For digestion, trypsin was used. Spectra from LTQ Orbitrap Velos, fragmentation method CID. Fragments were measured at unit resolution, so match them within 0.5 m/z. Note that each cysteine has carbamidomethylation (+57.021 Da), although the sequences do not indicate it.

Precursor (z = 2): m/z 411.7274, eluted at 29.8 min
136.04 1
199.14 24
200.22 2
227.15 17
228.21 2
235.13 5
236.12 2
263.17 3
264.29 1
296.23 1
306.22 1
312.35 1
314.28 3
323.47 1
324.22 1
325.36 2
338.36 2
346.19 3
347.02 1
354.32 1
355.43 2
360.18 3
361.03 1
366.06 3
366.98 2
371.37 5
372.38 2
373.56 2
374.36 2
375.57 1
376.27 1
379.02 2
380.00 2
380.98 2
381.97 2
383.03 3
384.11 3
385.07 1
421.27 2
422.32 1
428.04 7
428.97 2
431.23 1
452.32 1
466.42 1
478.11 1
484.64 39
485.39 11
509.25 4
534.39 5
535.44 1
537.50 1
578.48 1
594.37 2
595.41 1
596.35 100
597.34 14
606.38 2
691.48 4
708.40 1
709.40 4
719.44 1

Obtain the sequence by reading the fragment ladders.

Given a precursor m/z of 411.7274 and a charge of 2+, the neutral mass equals 821.440 Da.

The y series goes from the C-terminus, and its starting value is water plus a proton (19.018):
y ion 509.25: +490.23 = a gap of unknown composition
y ion 596.35: +87.10 = S
y ion 709.40: +113.05 = L/I
Intact peptide (MH+) less the final y ion: 113.05 = L/I

b-ion ladder, read starting at the N-terminus, from a single proton (1.007):
b2 227.15: +226.14 = a gap consistent with E + P, or L/I + L/I
b3 314.28: +87.13 = S
b4 371.37: +57.09 = G
b5 485.39: +114.02 = N
Step from the final b ion to the whole peptide (MH+ - H2O): 319.05 = a gap consistent with R + Y

Together the steps give LLSGN{319.05}, with each open stretch written as its mass. Mass does not tell L from I, so L stands for either.

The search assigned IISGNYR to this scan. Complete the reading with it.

Gap 319.05 -> YR (319.164)
Calculated mass 821.440 Da; observed 821.440 Da.

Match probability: 0.99
Assignments: 199.14 -> a2+, 227.15 -> b2+, 314.28 -> b3+, 371.37 -> b4+, 485.39 -> b5+, 509.25 -> y4+, 596.35 -> y5+, 597.34 -> y5+ isotope, 691.48 -> y6-H2O+, 709.40 -> y6+